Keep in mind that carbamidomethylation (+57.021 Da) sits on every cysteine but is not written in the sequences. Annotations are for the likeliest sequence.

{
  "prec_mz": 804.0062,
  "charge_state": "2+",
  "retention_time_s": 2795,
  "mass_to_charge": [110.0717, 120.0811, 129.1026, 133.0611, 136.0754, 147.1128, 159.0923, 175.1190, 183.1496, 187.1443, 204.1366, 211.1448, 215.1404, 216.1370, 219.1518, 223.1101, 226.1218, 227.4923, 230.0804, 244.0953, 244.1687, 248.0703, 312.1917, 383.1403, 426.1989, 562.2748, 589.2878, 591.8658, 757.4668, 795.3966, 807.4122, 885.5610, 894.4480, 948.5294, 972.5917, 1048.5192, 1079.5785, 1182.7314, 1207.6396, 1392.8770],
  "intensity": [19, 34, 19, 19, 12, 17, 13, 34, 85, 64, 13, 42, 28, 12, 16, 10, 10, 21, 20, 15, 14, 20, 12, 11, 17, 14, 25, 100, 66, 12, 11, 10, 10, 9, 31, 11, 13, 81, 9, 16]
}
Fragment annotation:
147.1128 y1
204.1366 y2
757.4668 y7
885.5610 y8
972.5917 y9
1182.7314 y11
591.8658 y11^2
1392.8770 y13
215.1404 b2
312.1917 b3
129.1026 y1-H2O
187.1443 a2
183.1496 int IP-CO
211.1448 int IP
216.1370 int SK
120.0811 imm F
Sequences that fit:
1. TIPIPISKPPVFIGK | near certain, 99%
Explained intensity: 63% | Bond coverage: 8 of 14 | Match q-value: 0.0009 | Measured neutral mass: 1605.998 Da | Order not fixed by the main ion series: T1-I2, P5-I6, P9-I13

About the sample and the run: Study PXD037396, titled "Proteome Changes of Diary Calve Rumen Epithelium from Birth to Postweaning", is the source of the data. The sample comes from Bos taurus. The peptides result from digestion with trypsin. Instrument and fragmentation method: Q Exactive HF, HCD.